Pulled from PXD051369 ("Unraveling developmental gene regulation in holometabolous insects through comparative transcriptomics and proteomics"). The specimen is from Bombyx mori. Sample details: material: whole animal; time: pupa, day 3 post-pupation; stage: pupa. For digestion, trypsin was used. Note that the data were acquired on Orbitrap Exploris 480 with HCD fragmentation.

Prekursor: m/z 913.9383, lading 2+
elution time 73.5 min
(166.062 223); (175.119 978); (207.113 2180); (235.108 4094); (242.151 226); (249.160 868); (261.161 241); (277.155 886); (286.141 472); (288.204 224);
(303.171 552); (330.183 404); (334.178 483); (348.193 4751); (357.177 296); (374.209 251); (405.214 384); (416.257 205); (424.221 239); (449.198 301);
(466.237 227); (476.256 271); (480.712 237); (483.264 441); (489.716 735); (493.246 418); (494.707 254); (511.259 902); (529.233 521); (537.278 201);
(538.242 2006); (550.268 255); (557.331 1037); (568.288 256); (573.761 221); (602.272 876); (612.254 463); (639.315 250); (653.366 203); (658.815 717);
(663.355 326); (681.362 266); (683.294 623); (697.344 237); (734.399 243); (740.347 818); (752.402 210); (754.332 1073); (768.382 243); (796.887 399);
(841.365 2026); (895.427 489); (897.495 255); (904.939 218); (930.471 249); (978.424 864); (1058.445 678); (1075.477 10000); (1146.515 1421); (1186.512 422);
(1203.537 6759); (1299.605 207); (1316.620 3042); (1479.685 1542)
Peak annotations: 1075.477 is y(9) | 1203.537 is y(11) | 348.193 is b(3) | 235.108 is b(2) | 1316.620 is y(12) | 207.113 is a(2) | 841.365 is y(7) | 538.242 is y(9)++ | 1479.685 is y(13) | 1146.515 is y(10) | 754.332 is y(6) | 175.119 is y(1) | 511.259 is b(4) | 277.155 is int LY | 602.272 is y(11)++ | 249.160 is int LY-CO | 978.424 is y(8) | 740.347 is y(13)++ | 489.716 is y(8)++ | 658.815 is y(12)++ | 1058.445 is y(9)-NH3 | 683.294 is y(5) | 529.233 is y(9)-H2O++ | 334.178 is int YLG | 612.254 is y(4) | 483.264 is a(4) | 1186.512 is y(11)-NH3 | 493.246 is b(4)-H2O | 330.183 is b(3)-H2O | 796.887 is y(14)++ | 405.214 is int YLGA | 663.355 is b(6)-H2O | 449.198 is y(3) | 681.362 is b(6) | 261.161 is int FL | 480.712 is y(8)-H2O++ | 242.151 is int LGA | 573.761 is y(10)++ | 904.939 is precursor-H2O++ | 752.402 is b(7) | 1299.605 is y(12)-NH3 | 653.366 is a(6) | 537.278 is b(10)++
First choice: SFLYLGAPHSAAYNC[Carbamidomethyl]R - high
Formula: C82H119N23O23S
Bonds covered: 13 of 15
Precursor neutral mass: 1825.862 Da